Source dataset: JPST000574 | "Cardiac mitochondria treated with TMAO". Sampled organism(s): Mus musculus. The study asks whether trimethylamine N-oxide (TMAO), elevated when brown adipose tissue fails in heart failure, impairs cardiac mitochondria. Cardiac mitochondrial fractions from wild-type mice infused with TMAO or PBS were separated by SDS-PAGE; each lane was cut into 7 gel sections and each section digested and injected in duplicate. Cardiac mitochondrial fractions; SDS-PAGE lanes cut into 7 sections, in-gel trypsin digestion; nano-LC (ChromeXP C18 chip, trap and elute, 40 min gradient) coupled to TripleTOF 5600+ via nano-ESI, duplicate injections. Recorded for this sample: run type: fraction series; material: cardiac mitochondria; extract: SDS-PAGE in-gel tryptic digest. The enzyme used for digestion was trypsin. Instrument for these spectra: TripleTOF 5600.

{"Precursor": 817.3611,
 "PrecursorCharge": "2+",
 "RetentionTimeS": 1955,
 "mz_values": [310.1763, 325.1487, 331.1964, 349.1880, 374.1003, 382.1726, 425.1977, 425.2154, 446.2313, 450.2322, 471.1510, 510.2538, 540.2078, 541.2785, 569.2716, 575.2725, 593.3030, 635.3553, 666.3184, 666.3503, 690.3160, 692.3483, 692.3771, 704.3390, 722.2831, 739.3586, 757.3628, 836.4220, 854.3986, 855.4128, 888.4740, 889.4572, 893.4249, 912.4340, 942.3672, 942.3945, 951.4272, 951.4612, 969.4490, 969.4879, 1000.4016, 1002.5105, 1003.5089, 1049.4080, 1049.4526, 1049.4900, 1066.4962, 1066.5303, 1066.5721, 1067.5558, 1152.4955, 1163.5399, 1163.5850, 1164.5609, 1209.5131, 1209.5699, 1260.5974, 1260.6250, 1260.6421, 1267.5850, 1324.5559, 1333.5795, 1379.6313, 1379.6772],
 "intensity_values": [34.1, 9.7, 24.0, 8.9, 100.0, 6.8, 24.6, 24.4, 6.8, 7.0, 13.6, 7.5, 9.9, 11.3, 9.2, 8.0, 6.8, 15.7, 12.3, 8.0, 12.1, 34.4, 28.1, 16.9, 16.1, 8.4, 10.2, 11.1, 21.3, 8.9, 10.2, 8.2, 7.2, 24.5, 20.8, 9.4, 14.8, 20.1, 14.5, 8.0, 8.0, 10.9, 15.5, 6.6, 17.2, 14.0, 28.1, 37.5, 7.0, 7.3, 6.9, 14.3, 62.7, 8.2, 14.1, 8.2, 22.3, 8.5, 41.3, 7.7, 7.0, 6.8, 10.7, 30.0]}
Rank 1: [Gln->pyro-Glu]-QDM[Oxidation]PPPGGYGPIDYK (0.99)
Elemental formula: C74H104N16O24S | Precursor mass error: -3.3 ppm | Explained intensity: 47% | Bond coverage: 10 of 14 | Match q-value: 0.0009 | Protein: NADH dehydrogenase [ubiquinone] 1 alpha subcomplex subunit 13 (Ndufa13, Q9ERS2) | Measured neutral mass: 1632.708 Da | Stretches of unproven order: Q1-D2, G10-I12, Y14-K15
Marked peaks: b3 at 374.10; y11 at 1163.59; y10 at 1066.53; y6 at 692.35; y2 at 310.18; y3 at 425.20; y8 at 912.43; b9 at 942.37; y9-H2O at 951.46; y13^2+ at 704.34; b7 at 722.28; y9 at 969.45; b12 at 1209.51; y10-NH3 at 1049.49; b4 at 471.15; internal PPPGGY at 569.27; internal PPPG at 349.19; y7 at 855.41; y12 at 1260.63; b13 at 1324.56